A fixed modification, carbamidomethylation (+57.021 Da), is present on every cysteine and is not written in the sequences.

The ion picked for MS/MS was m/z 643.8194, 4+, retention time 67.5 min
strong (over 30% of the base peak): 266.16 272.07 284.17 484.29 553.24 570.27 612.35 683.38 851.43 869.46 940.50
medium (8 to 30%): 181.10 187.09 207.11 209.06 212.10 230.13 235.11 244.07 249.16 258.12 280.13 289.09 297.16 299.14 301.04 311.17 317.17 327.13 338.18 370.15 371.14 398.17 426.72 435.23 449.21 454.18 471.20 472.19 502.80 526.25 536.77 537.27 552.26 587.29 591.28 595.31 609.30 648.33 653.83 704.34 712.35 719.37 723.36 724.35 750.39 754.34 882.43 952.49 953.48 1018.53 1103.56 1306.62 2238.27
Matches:
1) QCVTVKPTYSAAYYAWAQSLHK	0.90
Chemical formula: C118H174N30O33S | Monoisotopic mass: 2571.2580 Da | Matched intensity: 60% | Bond coverage: 10 of 21 | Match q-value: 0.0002 | Protein match: Uncharacterized protein (NITMOv2_3600, A0A0K2GHA6) | Position in protein: 45-66 | Observed mass: 2571.248 Da | Order not fixed by the main ion series: Q1-C2, V3-P7, T8-A12, S19-L20, H21-K22
What each peak is: internal-AY-CO (207.11), internal-AW-CO (230.13), internal-AY (235.11), internal-AW (258.12), y2-H2O (266.16), b2-NH3 (272.07), y2 (284.17), b2 (289.09), internal-YY-CO (299.14), internal-YY (327.13), internal-SLH (338.18), b3-H2O (370.15), b3-NH3 (371.14), internal-AYY (398.17), y7-NH3^2+ (426.72), y7^2+ (435.23), b4-H2O (471.20), b4-NH3 (472.19), y4 (484.29), b5-H2O (570.27), y15^3+ (587.29), internal-PTYSAA (591.28), y5-NH3 (595.31), b11-H2O^2+ (609.30), y5 (612.35), b12^2+ (653.83), y6 (683.38), y7 (869.46), y8 (940.50), y9 (1103.56)

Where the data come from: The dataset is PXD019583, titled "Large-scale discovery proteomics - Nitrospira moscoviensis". Origin (species): Nitrospira moscoviensis. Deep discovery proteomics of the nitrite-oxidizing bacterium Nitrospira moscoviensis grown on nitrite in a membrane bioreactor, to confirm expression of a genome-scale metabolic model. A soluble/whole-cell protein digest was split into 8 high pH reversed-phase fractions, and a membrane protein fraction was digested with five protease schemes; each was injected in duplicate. Sample conditions: run type: fraction series; strain: M-1; genome: NZ_CP011801.1; material: cells; medium: NOB mineral salts medium with nitrite; setting: membrane bioreactor, steady state; extract: soluble protein fraction, high pH reversed-phase fractionated; fraction: high pH fraction 7. The peptides result from digestion with trypsin. The instrument in this experiment was Q Exactive.